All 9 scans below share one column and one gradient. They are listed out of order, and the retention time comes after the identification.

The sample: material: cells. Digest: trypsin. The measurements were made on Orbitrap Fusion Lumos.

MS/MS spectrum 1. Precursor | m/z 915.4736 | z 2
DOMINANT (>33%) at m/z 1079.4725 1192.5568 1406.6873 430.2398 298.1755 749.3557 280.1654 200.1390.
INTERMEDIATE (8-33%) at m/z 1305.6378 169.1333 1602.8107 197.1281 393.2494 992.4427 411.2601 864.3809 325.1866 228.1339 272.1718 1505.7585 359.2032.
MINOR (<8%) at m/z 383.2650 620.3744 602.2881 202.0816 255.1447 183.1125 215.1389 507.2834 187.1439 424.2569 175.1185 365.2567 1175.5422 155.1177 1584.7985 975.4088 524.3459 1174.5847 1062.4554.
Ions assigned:
ion	m/z
y10	1079.4725
y11	1192.5568
y13	1406.6873
y4	430.2398
PVT internal	298.1755
y7	749.3557
PVT-H2O internal	280.1654
a2	200.1390
y12	1305.6378
PV-CO internal	169.1333
y15	1602.8107
PV internal	197.1281
y9	992.4427
LPVT internal	411.2601
y8	864.3809
b3	325.1866
b2	228.1339
y2	272.1718
y14	1505.7585
y3	359.2032
b6-H2O	620.3744
y6	602.2881
y2-NH3	255.1447
TI internal	215.1389
TI-CO internal	187.1439
b4	424.2569
y1	175.1185
y15-H2O	1584.7985
y9-NH3	975.4088
PVTII internal	524.3459
y10-NH3	1062.4554
Interpretation: NLPVTIISQDFGDASPR
Est. probability: 0.99
RT: 13.9 min

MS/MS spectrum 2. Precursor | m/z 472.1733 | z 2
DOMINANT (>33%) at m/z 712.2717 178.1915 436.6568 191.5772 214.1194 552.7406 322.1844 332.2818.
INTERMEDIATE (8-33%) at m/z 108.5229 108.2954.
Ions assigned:
ion	m/z
y5	712.2717
y6++	436.6568
y2	322.1844
Interpretation: AC(+57.02)DC(+57.02)DFR
Est. probability: 0.95
RT: 3.9 min

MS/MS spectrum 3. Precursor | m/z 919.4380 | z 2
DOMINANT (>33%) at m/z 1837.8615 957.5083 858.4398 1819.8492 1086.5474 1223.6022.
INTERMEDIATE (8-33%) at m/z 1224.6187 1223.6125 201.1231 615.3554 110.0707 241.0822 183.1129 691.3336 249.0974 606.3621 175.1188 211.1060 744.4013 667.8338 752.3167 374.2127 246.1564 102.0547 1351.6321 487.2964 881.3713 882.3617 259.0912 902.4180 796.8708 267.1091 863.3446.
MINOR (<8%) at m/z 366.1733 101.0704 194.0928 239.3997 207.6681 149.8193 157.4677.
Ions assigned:
ion	m/z
p	1837.8615
y8	957.5083
y7	858.4398
y9	1086.5474
y10 isotope	1224.6187
y10	1223.6125
a2	201.1231
y5	615.3554
immonium H	110.0707
EE-H2O internal	241.0822
HE-H2O internal	249.0974
y1	175.1188
b2-H2O	211.1060
y6	744.4013
y11-NH3++	667.8338
b6	752.3167
y3	374.2127
y2	246.1564
a1	102.0547
y4	487.2964
b7	881.3713
EE internal	259.0912
b13++	796.8708
HE internal	267.1091
b7-H2O	863.3446
HEV internal	366.1733
immonium Q	101.0704
Interpretation: EVEEQHEVNEQLQAR
Est. probability: 0.99
RT: 5.4 min

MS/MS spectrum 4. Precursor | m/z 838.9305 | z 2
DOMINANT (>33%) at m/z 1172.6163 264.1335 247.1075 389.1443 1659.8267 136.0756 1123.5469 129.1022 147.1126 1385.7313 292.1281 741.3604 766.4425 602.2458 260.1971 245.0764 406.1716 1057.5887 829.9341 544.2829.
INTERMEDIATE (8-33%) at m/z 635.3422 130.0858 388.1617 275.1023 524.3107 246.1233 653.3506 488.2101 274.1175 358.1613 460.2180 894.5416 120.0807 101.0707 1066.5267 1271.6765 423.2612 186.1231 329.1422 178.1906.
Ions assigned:
ion	m/z
y9	1172.6163
a2	264.1335
b3-NH3	389.1443
immonium Y	136.0756
y1-H2O	129.1022
y1	147.1126
y11	1385.7313
b2	292.1281
y6	766.4425
b5-H2O	602.2458
y2	260.1971
b3	406.1716
y8	1057.5887
p-H2O++	829.9341
y5-H2O	635.3422
y1-NH3	130.0858
b3-H2O	388.1617
b2-NH3	275.1023
y4	524.3107
y5	653.3506
b4-NH3	488.2101
b2-H2O	274.1175
y7	894.5416
a1	101.0707
y10	1271.6765
y3	423.2612
Interpretation: QYNVDYKLETYLK
Est. probability: 0.99
RT: 10.2 min

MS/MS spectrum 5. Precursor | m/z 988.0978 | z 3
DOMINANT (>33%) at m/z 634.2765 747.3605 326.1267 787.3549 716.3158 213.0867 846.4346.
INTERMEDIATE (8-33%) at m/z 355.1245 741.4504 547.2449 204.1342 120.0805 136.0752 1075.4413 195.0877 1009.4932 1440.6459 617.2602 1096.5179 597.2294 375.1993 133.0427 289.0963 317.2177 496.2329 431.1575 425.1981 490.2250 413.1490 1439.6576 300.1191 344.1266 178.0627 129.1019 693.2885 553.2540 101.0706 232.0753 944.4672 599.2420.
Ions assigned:
ion	m/z
y7	634.2765
y8	747.3605
b3	326.1267
b8	787.3549
b7	716.3158
PD internal	213.0867
y9	846.4346
y6	547.2449
y2	204.1342
immonium F	120.0805
immonium Y	136.0752
b10	1075.4413
b2	195.0877
y10	1009.4932
y7-NH3	617.2602
y11	1096.5179
y4	375.1993
immonium C(cam)	133.0427
C(+57.02)Q internal	289.0963
b5	496.2329
SPDM internal	431.1575
b4	425.1981
y5	490.2250
y14	1439.6576
SPD internal	300.1191
PDM internal	344.1266
y1-H2O	129.1019
PDMSYV internal	693.2885
b6	553.2540
immonium Q	101.0706
AC(+57.02) internal	232.0753
Interpretation: GHMVAGYAC(+57.02)QVDFSPDMSYVISGDGNGK
Est. probability: 0.99
RT: 12.6 min

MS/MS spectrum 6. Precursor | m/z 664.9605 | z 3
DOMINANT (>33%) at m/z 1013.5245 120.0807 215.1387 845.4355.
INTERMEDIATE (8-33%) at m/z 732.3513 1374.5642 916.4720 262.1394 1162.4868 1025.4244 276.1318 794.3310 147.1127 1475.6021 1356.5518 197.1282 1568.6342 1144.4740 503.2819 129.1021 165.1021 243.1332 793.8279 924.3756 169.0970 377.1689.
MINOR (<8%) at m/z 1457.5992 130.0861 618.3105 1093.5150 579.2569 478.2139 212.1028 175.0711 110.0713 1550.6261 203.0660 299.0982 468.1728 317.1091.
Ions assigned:
ion	m/z
immonium F	120.0807
a2	215.1387
y12	1374.5642
y2	262.1394
y10	1162.4868
y9	1025.4244
FQ internal	276.1318
y14-NH3++ isotope	794.3310
y1	147.1127
y13	1475.6021
y12-H2O	1356.5518
y10-H2O	1144.4740
y1-H2O	129.1021
b2	243.1332
y14-NH3++	793.8279
y8	924.3756
y3	377.1689
y13-H2O	1457.5992
y1-NH3	130.0861
y5	579.2569
y4	478.2139
immonium H	110.0713
Interpretation: ELFQTPDHTEESTTDDK
Est. probability: 0.99
RT: 7.0 min

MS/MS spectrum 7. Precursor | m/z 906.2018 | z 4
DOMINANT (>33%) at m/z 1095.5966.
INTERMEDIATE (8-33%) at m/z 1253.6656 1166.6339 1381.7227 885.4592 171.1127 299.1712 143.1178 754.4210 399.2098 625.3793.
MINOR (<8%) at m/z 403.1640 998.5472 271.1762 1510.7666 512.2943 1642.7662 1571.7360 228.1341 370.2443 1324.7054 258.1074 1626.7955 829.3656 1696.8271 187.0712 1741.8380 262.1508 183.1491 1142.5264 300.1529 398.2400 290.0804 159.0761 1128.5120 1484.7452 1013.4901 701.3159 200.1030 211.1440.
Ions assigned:
ion	m/z
y9	1095.5966
y11	1253.6656
y10	1166.6339
y13	1381.7227
y7	885.4592
b2	171.1127
b4	299.1712
a2	143.1178
y6	754.4210
y3	399.2098
y5	625.3793
LC(+57.02)E internal	403.1640
y8	998.5472
a4	271.1762
y14	1510.7666
y4	512.2943
AGV internal	228.1341
a5	370.2443
y12	1324.7054
AAD internal	258.1074
y16	1696.8271
AD internal	187.0712
b17	1741.8380
y2	262.1508
PL-CO internal	183.1491
DAI internal	300.1529
b5	398.2400
C(+57.02)E internal	290.0804
AS internal	159.0761
b14	1484.7452
AQ internal	200.1030
PL internal	211.1440
Interpretation: VAAGVLC(+57.02)ELAQDKEAADAIDAEGASAPLMELLHSR
Est. probability: 0.98
RT: 15.9 min

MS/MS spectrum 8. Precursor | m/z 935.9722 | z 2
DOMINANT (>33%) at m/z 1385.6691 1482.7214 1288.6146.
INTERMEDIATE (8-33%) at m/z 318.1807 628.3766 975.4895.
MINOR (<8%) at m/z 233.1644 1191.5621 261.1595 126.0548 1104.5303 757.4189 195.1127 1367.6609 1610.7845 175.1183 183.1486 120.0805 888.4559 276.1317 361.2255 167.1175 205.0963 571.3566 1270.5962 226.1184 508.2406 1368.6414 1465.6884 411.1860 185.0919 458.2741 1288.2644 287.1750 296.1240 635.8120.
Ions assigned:
ion	m/z
y13	1385.6691
y14	1482.7214
y12	1288.6146
b3	318.1807
y6	628.3766
y9	975.4895
a2	233.1644
y11	1191.5621
b2	261.1595
y10	1104.5303
y7	757.4189
PP internal	195.1127
y13-H2O	1367.6609
y16	1610.7845
y1	175.1183
immonium F	120.0805
y8	888.4559
FGA internal	276.1317
PP-CO internal	167.1175
FG internal	205.0963
y5	571.3566
y12-H2O	1270.5962
GAP internal	226.1184
PPPSE internal	508.2406
y13-NH3	1368.6414
y14-NH3	1465.6884
PPSE internal	411.1860
PS internal	185.0919
y12-H2O++	635.8120
Interpretation: IFGAPPPSESMEGPSLVR
Est. probability: 0.99
RT: 12.1 min

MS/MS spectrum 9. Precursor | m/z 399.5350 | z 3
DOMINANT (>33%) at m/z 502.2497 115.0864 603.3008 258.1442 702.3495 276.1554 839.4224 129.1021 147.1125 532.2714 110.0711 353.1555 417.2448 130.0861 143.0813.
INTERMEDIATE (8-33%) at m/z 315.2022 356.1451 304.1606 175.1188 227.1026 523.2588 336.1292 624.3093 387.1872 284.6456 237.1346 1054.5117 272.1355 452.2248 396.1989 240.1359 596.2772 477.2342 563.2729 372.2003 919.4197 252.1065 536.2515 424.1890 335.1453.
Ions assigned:
ion	m/z
y4	502.2497
a2	115.0864
y5	603.3008
y2-H2O	258.1442
y2	276.1554
y7	839.4224
y1-H2O	129.1021
y1	147.1125
immonium H	110.0711
TNH internal	353.1555
y1-NH3	130.0861
b2	143.0813
PEE internal	356.1451
PE internal	227.1026
y3-H2O	387.1872
HV internal	237.1346
y9	1054.5117
b9-H2O++	452.2248
y8++	477.2342
y10++	563.2729
NH internal	252.1065
TNH-H2O internal	335.1453
Interpretation: AATNHVTPEEK
Est. probability: 0.99
RT: 2.2 min